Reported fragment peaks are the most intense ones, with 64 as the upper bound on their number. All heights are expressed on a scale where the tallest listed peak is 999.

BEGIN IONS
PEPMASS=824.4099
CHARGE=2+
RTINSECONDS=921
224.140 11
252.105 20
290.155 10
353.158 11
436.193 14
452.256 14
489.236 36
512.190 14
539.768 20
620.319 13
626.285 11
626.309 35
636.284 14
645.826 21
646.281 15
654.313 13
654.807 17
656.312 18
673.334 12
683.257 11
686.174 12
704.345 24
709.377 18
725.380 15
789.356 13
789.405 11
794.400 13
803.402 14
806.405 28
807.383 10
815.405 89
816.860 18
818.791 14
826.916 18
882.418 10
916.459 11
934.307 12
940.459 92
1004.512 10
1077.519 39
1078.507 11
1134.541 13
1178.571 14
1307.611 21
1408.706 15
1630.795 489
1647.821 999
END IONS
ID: QIVETHGGTVHAENR
ID confidence: 0.99
Next best: -
PTMs: none; Molecular formula: C68H110N24O24; Theoretical neutral mass: 1646.8125 Da; Error: -4.4 ppm; Intensity explained: 59%; Source protein: histidine kinase (chvG, A0A0H3C4S8); Position in protein: 499-513; Precursor neutral mass: 1646.805 Da; Stretches of unproven order: Q1-V3, G7-T9, A12-R15
Interpreted peaks:
224.140 → b(2)-H2O
452.256 → b(4)-H2O
489.236 → y(4)
626.309 → y(5)
654.313 → y(12)²⁺
725.380 → y(6)
815.405 → p-H2O²⁺
940.459 → y(9)
1004.512 → b(10)-H2O
1077.519 → y(10)
1178.571 → y(11)
1307.611 → y(12)
1647.821 → p

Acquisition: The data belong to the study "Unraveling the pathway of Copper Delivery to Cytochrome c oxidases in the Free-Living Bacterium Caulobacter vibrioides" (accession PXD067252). The specimen is from Caulobacter vibrioides NA1000. Experimental condition: strain: NA1000; material: whole cells. The peptides come from proteins digested with trypsin. Acquired on timsTOF Pro.